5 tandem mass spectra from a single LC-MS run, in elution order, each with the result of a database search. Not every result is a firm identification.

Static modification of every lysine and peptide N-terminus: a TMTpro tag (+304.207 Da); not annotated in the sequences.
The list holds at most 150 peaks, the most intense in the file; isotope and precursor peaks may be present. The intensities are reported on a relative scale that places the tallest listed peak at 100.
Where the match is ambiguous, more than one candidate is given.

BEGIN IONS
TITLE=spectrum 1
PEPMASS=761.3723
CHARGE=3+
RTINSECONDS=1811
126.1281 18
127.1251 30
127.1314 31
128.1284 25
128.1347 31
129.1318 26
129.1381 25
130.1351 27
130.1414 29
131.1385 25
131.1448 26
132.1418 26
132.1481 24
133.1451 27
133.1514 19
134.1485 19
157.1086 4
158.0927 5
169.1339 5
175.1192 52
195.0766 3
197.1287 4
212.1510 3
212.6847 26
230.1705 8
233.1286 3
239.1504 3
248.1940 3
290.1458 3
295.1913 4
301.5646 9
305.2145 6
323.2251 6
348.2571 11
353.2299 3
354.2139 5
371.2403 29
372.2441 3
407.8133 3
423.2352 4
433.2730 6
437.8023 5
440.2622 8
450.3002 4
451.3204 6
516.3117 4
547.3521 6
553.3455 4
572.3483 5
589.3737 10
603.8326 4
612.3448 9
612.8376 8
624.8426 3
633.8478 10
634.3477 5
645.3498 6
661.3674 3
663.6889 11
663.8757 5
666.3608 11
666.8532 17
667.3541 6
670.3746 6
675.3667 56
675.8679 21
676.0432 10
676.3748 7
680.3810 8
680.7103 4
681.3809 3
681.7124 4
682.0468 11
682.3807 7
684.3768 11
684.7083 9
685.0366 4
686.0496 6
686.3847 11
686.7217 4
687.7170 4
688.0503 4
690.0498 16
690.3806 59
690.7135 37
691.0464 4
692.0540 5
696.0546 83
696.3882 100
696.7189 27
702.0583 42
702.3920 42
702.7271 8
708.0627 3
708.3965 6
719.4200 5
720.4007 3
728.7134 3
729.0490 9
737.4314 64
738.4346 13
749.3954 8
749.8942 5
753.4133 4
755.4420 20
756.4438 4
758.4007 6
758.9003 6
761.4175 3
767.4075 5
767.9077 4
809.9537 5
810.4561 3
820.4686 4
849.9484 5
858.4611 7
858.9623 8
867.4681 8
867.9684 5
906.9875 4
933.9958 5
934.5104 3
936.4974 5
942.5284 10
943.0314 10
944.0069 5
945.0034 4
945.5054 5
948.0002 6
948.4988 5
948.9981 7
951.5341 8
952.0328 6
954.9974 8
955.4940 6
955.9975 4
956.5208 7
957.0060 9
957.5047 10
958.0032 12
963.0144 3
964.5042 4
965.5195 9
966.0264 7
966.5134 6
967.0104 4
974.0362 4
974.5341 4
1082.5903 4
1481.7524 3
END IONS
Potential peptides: {"QRPYSSSRT(ph)PSIS(ph)PVR": 0.75, "QRPYS(ph)SSRTPSIS(ph)PVR": 0.05}
What each peak is under the best match:
* 175.1192 = y1 +R
* 371.2403 = y3 +PV
* 433.2730 = b1 +Q
* 589.3737 = b2 +R
* 295.1913 = b2++
* 633.8478 = b8++
* 157.1086 = y1-H2O
* 158.0927 = y1-NH3
* 353.2299 = y3-H2O
* 354.2139 = y3-NH3
* 440.2622 = y4-H3PO4
* 553.3455 = y5-H3PO4
* 737.4314 = y7-H3PO4
* 572.3483 = b2-NH3
* 624.8426 = b8-H2O++
* 675.3667 = b9-H3PO4++
* 767.4075 = b11-H3PO4++
* 728.7134 = precursor-H3PO4+++
* 305.2145 = whole tag
* 126.1281 = reporter ion
* 127.1251 = reporter ion
* 127.1314 = reporter ion
* 128.1284 = reporter ion
* 128.1347 = reporter ion
* 129.1318 = reporter ion
* 129.1381 = reporter ion
* 130.1351 = reporter ion
* 130.1414 = reporter ion
* 131.1385 = reporter ion
* 131.1448 = reporter ion
* 132.1418 = reporter ion
* 132.1481 = reporter ion
* 133.1451 = reporter ion
* 133.1514 = reporter ion
* 134.1485 = reporter ion
* 372.2441 = y3 M+1
* 634.3477 = b8++ M+1
* 675.8679 = b9-H3PO4++ M+1
* 676.3748 = b9-H3PO4++ M+2
* 738.4346 = y7-H3PO4 M+1
* 767.9077 = b11-H3PO4++ M+1

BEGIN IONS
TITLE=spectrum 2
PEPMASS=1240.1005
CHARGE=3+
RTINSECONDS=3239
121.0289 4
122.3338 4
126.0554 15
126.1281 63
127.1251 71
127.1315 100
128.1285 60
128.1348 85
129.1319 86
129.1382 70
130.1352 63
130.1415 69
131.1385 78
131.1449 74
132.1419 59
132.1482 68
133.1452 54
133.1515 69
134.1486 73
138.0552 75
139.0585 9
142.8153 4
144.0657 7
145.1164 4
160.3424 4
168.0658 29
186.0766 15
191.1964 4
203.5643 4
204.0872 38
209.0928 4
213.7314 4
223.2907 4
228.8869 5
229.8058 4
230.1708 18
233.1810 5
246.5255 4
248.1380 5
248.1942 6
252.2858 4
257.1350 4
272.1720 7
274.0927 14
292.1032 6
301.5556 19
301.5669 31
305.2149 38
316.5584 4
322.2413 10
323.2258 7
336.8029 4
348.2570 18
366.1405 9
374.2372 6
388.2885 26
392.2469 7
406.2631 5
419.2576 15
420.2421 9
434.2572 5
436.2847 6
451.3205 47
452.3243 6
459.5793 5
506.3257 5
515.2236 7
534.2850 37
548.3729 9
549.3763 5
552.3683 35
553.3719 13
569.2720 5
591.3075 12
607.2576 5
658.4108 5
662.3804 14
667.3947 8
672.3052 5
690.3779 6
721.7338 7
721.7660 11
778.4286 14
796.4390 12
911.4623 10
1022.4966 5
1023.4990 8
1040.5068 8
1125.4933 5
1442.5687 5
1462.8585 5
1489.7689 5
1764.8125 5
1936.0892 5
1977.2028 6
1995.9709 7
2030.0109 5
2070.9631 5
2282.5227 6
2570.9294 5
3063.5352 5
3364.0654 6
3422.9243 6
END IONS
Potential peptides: no reliable match

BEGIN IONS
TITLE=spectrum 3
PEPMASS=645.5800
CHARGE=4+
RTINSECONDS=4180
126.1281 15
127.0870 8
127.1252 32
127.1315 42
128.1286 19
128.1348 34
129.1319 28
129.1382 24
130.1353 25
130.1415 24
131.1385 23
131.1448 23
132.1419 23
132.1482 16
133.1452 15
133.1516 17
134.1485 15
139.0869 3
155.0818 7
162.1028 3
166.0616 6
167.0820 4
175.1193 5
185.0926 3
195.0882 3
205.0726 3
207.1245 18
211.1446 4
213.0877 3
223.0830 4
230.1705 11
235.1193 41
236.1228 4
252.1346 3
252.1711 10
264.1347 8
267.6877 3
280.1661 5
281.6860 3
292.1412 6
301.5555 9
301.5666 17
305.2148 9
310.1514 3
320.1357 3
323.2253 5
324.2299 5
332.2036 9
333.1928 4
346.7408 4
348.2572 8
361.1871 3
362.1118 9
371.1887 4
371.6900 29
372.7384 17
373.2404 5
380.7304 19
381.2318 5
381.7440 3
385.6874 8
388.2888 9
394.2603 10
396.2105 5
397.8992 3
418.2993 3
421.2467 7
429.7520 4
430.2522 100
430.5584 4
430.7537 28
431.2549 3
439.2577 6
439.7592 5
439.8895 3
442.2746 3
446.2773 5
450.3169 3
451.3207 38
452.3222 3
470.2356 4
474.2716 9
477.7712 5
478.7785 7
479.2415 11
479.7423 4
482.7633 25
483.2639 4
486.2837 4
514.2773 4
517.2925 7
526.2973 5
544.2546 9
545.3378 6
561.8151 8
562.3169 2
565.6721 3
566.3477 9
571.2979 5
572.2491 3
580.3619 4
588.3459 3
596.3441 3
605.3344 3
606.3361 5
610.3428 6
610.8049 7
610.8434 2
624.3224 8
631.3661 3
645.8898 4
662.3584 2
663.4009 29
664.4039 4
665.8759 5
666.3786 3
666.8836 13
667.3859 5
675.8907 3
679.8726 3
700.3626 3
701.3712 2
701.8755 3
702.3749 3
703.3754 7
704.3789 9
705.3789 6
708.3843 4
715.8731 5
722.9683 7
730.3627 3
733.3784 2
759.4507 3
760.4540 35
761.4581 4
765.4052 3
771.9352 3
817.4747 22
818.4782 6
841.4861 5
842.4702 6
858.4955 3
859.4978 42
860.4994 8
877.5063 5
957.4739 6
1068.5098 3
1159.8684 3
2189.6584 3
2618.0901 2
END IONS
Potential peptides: unknown

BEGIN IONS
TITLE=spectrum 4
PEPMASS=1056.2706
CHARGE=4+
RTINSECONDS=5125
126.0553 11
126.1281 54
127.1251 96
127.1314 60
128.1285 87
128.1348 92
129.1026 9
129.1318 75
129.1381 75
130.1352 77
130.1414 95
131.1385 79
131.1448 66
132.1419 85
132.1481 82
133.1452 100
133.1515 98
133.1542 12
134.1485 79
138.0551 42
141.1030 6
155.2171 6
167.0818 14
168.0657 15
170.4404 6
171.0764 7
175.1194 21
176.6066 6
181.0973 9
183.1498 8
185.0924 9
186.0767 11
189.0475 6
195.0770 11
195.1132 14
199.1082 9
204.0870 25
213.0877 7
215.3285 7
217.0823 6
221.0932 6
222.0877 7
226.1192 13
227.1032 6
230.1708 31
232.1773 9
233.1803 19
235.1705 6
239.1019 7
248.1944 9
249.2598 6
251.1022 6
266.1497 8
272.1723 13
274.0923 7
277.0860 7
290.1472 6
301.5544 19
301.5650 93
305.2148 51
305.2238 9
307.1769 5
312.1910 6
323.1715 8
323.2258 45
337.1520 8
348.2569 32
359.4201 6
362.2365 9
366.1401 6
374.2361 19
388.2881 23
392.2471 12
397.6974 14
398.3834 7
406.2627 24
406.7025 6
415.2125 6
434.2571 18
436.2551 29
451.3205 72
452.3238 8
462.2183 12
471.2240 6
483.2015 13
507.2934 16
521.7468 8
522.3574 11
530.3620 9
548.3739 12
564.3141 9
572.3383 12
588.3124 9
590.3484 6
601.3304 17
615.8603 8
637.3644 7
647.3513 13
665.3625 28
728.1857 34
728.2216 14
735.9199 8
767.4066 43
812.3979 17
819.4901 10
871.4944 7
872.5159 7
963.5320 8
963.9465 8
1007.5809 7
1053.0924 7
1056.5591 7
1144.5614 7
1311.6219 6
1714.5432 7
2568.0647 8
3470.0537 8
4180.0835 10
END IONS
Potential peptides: {"MAGTM(ox)ETSEM(ox)VNGAAEQRTSSKESSPVPSPTLDR": 0.60}
What each peak is:
* 175.1194 = y1 +R
* 290.1472 = y2 +D
* 601.3304 = y5 +PTL
* 436.2551 = b1 +M
* 507.2934 = b2 +A
* 564.3141 = b3 +G
* 665.3625 = b4 +T
* 812.3979 = b5 +M(ox)
* 767.4066 = y7-H2O
* 963.5320 = y9-H2O
* 647.3513 = b4-H2O
* 637.3644 = a4
* 305.2148 = whole tag
* 126.1281 = reporter ion
* 127.1251 = reporter ion
* 127.1314 = reporter ion
* 128.1285 = reporter ion
* 128.1348 = reporter ion
* 129.1318 = reporter ion
* 129.1381 = reporter ion
* 130.1352 = reporter ion
* 130.1414 = reporter ion
* 131.1385 = reporter ion
* 131.1448 = reporter ion
* 132.1419 = reporter ion
* 132.1481 = reporter ion
* 133.1452 = reporter ion
* 133.1515 = reporter ion
* 133.1542 = reporter ion
* 134.1485 = reporter ion

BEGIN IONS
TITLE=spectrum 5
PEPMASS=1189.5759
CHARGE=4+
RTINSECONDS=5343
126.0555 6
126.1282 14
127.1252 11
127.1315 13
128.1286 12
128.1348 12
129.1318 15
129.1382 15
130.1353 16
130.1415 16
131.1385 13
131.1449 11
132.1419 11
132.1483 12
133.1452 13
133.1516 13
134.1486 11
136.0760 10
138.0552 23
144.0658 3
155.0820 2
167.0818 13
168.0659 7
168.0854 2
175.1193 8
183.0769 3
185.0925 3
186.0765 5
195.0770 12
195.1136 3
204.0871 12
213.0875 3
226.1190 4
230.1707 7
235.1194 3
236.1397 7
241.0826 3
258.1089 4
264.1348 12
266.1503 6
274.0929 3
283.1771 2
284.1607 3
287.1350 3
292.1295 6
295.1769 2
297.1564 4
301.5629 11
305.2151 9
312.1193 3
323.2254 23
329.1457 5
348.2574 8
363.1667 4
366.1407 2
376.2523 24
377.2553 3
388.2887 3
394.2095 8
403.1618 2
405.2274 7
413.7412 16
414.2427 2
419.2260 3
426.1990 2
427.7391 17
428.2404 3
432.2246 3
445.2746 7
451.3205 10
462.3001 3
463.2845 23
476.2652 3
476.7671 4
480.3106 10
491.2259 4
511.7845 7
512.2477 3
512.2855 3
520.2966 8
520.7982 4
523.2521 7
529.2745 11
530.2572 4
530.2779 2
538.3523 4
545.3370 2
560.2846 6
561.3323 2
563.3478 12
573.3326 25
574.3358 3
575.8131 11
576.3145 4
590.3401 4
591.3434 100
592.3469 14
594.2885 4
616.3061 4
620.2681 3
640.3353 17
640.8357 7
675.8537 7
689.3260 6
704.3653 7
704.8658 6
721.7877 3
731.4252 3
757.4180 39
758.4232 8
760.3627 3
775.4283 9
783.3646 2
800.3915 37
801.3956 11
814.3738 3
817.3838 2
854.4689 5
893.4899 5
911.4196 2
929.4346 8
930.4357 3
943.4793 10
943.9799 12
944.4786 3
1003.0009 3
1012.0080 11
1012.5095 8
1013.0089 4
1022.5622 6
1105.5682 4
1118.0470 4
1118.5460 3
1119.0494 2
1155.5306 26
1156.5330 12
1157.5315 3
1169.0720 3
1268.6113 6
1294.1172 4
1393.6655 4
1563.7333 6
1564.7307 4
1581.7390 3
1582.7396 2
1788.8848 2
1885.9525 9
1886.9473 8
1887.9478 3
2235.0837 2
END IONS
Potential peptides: none found

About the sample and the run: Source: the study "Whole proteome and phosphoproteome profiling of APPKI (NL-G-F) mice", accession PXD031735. In terms of species, the sample is from Mus musculus. Recorded for this sample: material: brain. The enzyme used for digestion was trypsin. Instrument used: Q Exactive HF. Fragmentation used: HCD.